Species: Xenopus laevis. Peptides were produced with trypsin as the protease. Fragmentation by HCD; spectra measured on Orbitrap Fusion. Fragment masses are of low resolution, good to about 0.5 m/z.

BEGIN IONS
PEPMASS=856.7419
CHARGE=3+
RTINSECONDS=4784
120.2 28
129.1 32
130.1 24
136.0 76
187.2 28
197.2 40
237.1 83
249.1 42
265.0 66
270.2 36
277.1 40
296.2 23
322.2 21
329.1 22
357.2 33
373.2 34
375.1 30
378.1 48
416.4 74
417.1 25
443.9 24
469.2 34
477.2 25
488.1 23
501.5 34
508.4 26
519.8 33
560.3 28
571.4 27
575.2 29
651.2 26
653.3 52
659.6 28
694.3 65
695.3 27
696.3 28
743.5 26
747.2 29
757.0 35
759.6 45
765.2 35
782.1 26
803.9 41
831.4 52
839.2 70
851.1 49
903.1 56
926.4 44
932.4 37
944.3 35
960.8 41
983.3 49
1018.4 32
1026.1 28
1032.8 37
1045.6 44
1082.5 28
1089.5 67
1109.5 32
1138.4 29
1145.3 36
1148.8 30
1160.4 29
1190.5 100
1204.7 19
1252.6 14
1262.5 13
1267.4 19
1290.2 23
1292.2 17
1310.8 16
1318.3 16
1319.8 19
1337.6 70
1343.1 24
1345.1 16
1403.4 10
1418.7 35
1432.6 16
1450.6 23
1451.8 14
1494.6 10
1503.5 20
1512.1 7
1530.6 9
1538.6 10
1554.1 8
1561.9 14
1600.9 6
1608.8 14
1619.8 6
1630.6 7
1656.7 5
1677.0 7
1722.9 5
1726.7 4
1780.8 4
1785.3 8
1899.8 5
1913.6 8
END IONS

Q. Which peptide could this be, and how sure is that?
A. FEENMIKDEDIEMLHSVVSFR
Assignment confidence: very high, 99%

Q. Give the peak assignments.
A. 416.4 -> y(7) 2+; 839.2 -> y(14) 2+; 694.3 -> y(6); 903.1 -> y(15) 2+; 831.4 -> y(7); 851.1 -> precursor-H2O 3+; 378.1 -> a(3); 249.1 -> a(2); 803.9 -> b(13)-H2O 2+; 277.1 -> b(2); 944.3 -> y(8); 747.2 -> b(12) 2+ or b(6)-NH3; 1082.5 -> y(18) 2+; 659.6 -> y(11) 2+; 695.3 -> y(6) isotope; 508.4 -> y(4); 651.2 -> b(5); 322.2 -> y(2); 1204.7 -> y(10); 1432.6 -> y(12); 1561.9 -> y(13); 1677.0 -> y(14); 1899.8 -> y(16)-H2O

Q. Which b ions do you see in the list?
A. b2 and b5.

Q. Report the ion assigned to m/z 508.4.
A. It is y(4) at m/z 508.4: the last 4 residues (VSFR), charge 1+.